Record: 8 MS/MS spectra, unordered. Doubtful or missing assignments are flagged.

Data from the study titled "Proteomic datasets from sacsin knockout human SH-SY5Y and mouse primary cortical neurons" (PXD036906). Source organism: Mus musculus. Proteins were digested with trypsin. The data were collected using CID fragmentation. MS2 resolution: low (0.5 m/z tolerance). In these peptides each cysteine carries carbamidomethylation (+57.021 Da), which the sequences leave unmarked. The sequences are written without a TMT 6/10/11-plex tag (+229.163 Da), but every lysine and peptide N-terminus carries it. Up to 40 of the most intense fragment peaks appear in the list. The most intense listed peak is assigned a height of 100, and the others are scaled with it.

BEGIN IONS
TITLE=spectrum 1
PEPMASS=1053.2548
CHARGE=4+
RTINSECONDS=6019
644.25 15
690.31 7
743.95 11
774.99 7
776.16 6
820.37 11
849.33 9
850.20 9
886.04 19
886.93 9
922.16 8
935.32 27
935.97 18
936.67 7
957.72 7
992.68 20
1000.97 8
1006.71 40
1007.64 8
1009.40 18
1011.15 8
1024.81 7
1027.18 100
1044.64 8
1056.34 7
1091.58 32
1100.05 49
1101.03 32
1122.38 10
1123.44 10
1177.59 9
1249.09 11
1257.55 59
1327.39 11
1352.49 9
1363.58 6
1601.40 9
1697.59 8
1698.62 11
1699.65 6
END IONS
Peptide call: GFSKEELETCMVNQSPGCPDYSILSFMGAFHGR
Assignment confidence: near certain
Assignments: 644.25 -> y6, 690.31 -> b8 2+, 820.37 -> b10 2+, 849.33 -> y15 2+, 886.04 -> b11 2+, 922.16 -> y8, 935.32 -> b12 2+, 957.72 -> y17 2+, 992.68 -> b13 2+, 1006.71 -> y18 2+, 1009.40 -> y9, 1056.34 -> b14 2+, 1100.05 -> b15 2+, 1122.38 -> y10, 1257.55 -> b18 2+, 1363.58 -> b20 2+, 1601.40 -> b24 2+, 1697.59 -> y15

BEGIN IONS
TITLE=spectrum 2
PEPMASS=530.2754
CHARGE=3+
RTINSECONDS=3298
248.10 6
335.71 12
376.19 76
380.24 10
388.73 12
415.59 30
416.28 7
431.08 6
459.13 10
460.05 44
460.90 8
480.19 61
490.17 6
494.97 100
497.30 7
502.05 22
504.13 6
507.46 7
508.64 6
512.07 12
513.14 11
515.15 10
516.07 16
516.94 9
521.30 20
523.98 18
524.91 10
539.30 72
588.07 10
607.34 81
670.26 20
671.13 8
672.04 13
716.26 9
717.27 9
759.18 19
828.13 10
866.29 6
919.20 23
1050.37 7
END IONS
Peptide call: TEDLACMYK
Assignment confidence: near certain
Assignments: 335.71 -> y3 2+ or b4-H2O 2+, 376.19 -> y1, 380.24 -> b5 2+, 415.59 -> y4 2+, 460.05 -> b2 or b6 2+, 507.46 -> y6 2+, 521.30 -> y2-H2O, 539.30 -> y2, 607.34 -> b8 2+, 670.26 -> y3, 671.13 -> y3 isotope, 759.18 -> b5, 919.20 -> b6, 1050.37 -> b7

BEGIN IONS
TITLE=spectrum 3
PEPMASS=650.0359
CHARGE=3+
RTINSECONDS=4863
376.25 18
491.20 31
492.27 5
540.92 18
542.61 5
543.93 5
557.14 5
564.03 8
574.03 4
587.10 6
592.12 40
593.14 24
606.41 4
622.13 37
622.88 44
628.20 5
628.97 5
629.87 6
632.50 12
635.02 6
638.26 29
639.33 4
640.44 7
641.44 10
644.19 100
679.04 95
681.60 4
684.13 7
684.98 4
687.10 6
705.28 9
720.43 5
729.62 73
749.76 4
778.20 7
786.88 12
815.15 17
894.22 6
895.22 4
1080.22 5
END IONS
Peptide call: QGATPPIWYLTDK
Assignment confidence: near certain
Assignments: 376.25 -> y1, 491.20 -> y2, 492.27 -> y2 isotope, 540.92 -> b8 2+, 587.10 -> b4, 592.12 -> y3, 622.13 -> b9 2+, 632.50 -> y8 2+, 644.19 -> precursor-H2O 3+, 679.04 -> b10 2+, 684.13 -> b5, 705.28 -> y4, 729.62 -> b11 2+, 786.88 -> b12 2+ or y12-H2O 2+, 894.22 -> b7, 895.22 -> b7 isotope, 1080.22 -> b8

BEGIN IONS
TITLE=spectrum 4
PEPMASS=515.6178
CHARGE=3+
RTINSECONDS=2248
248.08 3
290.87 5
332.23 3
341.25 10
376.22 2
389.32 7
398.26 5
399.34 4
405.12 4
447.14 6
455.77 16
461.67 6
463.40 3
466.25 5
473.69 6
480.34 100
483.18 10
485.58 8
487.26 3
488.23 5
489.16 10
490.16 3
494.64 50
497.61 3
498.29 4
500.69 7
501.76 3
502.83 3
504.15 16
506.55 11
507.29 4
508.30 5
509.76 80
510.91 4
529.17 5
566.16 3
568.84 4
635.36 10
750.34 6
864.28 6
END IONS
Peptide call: VHNTNDFVTLR
Assignment confidence: near certain
Assignments: 341.25 -> b4 2+, 398.26 -> b5 2+, 455.77 -> b6 2+, 466.25 -> b2, 483.18 -> y8 2+, 488.23 -> y4, 509.76 -> precursor-H2O 3+, 529.17 -> b7 2+, 635.36 -> y5, 750.34 -> y6

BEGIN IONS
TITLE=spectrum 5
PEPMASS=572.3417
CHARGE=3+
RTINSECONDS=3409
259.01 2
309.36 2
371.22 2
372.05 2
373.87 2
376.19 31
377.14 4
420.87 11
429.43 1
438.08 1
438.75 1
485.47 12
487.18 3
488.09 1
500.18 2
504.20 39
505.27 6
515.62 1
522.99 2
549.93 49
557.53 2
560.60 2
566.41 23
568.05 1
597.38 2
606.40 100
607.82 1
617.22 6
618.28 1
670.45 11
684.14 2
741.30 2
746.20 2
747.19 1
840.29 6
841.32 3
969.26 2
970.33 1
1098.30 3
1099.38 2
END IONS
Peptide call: AAAQLGVEELQK
Assignment confidence: near certain
Assignments: 309.36 -> y3 2+, 371.22 -> b6 2+, 373.87 -> y4 2+, 376.19 -> y1, 377.14 -> y1 isotope, 420.87 -> b7 2+, 485.47 -> b8 2+, 487.18 -> y2-NH3, 488.09 -> y2-NH3 isotope, 504.20 -> y2, 505.27 -> y2 isotope, 549.93 -> b9 2+, 566.41 -> precursor-H2O 3+, 606.40 -> b10 2+, 617.22 -> y3, 618.28 -> y3 isotope, 670.45 -> b11 2+, 746.20 -> y4, 747.19 -> y4 isotope, 840.29 -> b7, 841.32 -> b7 isotope, 1098.30 -> b9, 1099.38 -> b9 isotope

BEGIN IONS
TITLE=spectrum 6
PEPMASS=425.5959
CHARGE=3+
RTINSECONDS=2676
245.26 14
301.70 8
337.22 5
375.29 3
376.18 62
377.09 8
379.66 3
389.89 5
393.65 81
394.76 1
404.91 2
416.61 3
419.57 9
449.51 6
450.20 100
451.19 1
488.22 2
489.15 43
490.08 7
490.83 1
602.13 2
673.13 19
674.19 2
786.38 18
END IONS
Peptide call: NVDDILK
Assignment confidence: toss-up
Other candidates: EGQELLK - long shot
Assignments, taking the likeliest candidate: 245.26 -> y2 2+, 301.70 -> y3 2+, 337.22 -> b4 2+, 376.18 -> y1, 377.09 -> y1 isotope, 393.65 -> b5 2+, 416.61 -> y5 2+, 419.57 -> precursor-H2O 3+, 450.20 -> b6 2+, 489.15 -> y2, 490.08 -> y2 isotope, 673.13 -> b4, 674.19 -> b4 isotope, 786.38 -> b5

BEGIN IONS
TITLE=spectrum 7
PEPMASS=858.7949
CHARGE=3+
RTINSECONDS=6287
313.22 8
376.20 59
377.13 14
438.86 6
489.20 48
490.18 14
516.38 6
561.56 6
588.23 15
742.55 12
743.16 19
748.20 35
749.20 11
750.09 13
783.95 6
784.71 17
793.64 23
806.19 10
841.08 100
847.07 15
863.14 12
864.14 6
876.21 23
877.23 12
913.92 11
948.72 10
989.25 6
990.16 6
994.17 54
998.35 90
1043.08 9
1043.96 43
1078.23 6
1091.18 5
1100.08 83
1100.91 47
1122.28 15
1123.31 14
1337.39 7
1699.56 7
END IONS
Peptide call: EYEVLCVSQFTLQCVLK
Assignment confidence: near certain
Assignments: 376.20 -> y1, 377.13 -> y1 isotope, 438.86 -> y5 2+, 489.20 -> y2, 490.18 -> y2 isotope, 561.56 -> b7 2+, 588.23 -> y3, 743.16 -> b10 2+, 748.20 -> y4, 749.20 -> y4 isotope, 750.09 -> b4, 783.95 -> b11-H2O 2+, 793.64 -> b11 2+, 841.08 -> b12-H2O 2+, 863.14 -> b5, 864.14 -> b5 isotope, 876.21 -> y5, 877.23 -> y5 isotope, 913.92 -> b13 2+, 989.25 -> y6, 994.17 -> b14 2+, 1043.96 -> b15 2+, 1100.08 -> b16 2+, 1122.28 -> b7, 1337.39 -> b9

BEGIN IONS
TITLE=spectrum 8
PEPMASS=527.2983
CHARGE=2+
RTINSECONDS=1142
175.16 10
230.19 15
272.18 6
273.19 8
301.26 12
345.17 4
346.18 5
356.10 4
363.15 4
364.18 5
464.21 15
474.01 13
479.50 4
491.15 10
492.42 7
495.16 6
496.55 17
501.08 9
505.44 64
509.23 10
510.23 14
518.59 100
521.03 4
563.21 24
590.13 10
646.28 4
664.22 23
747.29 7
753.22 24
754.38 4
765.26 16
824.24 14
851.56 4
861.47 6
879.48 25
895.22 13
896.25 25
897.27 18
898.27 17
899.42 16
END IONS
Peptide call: AYVTTNR
Assignment confidence: near certain
Assignments: 175.16 -> y1, 272.18 -> y2-NH3, 273.19 -> a1, 301.26 -> b1, 464.21 -> b2, 491.15 -> y4, 518.59 -> precursor-H2O 2+, 563.21 -> b3, 590.13 -> y5, 646.28 -> b4-H2O, 664.22 -> b4, 747.29 -> b5-H2O, 753.22 -> y6, 754.38 -> y6 isotope, 765.26 -> b5, 861.47 -> b6-H2O, 879.48 -> b6